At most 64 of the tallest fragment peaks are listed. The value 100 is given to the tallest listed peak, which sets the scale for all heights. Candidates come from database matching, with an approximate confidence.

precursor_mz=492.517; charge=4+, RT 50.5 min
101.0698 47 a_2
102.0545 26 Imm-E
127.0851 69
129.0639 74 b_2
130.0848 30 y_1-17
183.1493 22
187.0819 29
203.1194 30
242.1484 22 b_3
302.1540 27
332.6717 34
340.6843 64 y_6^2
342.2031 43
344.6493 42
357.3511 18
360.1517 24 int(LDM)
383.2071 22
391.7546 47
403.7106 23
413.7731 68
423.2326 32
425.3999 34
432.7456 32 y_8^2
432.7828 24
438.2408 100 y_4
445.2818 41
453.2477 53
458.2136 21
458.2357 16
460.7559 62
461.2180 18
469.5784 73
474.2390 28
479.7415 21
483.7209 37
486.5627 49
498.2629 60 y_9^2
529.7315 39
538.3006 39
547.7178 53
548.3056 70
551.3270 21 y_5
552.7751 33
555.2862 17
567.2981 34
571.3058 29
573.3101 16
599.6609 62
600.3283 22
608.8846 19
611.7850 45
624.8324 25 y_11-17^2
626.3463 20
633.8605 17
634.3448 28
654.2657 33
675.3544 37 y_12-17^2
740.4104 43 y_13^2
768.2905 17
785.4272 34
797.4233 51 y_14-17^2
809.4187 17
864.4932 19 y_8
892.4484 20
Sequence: GALDMLTK(+43.01)VMALELGPHK
Match probability: 35%

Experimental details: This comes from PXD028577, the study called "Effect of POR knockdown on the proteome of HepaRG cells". The sample under study is from Homo sapiens. Experimental condition: strain: HepaRG; material: differentiated HepaRG cells; genotype: vector control. Digestion of the proteins employed trypsin. Data were collected on 6550 iFunnel Q-TOF LC/MS.